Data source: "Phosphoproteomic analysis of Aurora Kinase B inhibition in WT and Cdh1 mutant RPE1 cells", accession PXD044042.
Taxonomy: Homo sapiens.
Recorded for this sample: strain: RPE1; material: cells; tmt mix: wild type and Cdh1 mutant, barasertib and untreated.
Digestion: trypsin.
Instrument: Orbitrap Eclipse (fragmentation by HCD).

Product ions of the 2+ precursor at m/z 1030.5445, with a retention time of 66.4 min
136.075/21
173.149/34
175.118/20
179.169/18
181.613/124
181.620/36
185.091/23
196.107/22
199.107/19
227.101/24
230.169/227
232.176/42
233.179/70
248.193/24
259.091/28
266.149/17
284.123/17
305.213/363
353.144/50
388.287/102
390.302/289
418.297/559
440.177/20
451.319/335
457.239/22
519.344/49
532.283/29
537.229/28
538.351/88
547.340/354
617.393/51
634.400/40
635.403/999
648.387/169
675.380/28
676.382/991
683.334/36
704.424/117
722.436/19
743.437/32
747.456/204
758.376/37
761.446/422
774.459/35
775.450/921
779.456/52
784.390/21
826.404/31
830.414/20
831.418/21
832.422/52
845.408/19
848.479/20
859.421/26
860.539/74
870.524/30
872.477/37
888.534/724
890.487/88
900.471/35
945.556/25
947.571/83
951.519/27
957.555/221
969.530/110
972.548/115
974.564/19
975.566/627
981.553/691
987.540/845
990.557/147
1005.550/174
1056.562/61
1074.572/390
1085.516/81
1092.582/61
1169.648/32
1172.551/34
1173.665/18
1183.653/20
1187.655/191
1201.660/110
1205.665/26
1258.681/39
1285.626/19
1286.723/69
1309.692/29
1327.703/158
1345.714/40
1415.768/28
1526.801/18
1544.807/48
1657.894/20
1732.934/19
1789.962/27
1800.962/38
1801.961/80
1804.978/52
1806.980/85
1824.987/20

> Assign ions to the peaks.
y1 +K[TMTpro] at 451.319, y2 +S at 538.351, y3 +P at 635.403, y5 +GS[Phospho] at 859.421, y7 +PE at 1085.516, y8 +S at 1172.551, y9 +L at 1285.626, b1 +[TMTpro]-I at 418.297, b2 +E at 547.340, b3 +E at 676.382, b4 +V at 775.450, b5 +L at 888.534, b6 +S at 975.566, b8 +PE at 1201.660, b9 +G at 1258.681, y3-H2O at 617.393, y4-H3PO4 at 704.424, y4-H2O at 784.390, y5-H3PO4 at 761.446, y6-H3PO4 at 890.487, y7-H3PO4 at 987.540, y8-H3PO4 at 1074.572, y9-H3PO4 at 1187.655, y10-H3PO4 at 1286.723, y11-H3PO4 at 1415.768, y12-H3PO4 at 1544.807, b5-H2O at 870.524, b6-H2O at 957.555, b8-H2O at 1183.653, b10-H3PO4 at 1327.703, a1 at 390.302, a2 at 519.344, a3 at 648.387, a4 at 747.456, a5 at 860.539, a6 at 947.571, a8 at 1173.665, precursor-H3PO4^2 at 981.553, internal SP at 185.091, internal PE-CO at 199.107, internal PE at 227.101, internal EE at 259.091, internal PEG at 284.123, whole tag at 305.213

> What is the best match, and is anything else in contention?
[TMTpro]-IEEVLSPEGS[Phospho]PSK[TMTpro] (prob. 0.99)

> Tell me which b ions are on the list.
b1, b2, b3, b4, b5, b6, b8 and b9.

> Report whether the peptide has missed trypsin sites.
The peptide contains none.

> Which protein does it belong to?
Gamma-adducin (ADD3, Q9UEY8), residues 668 to 680.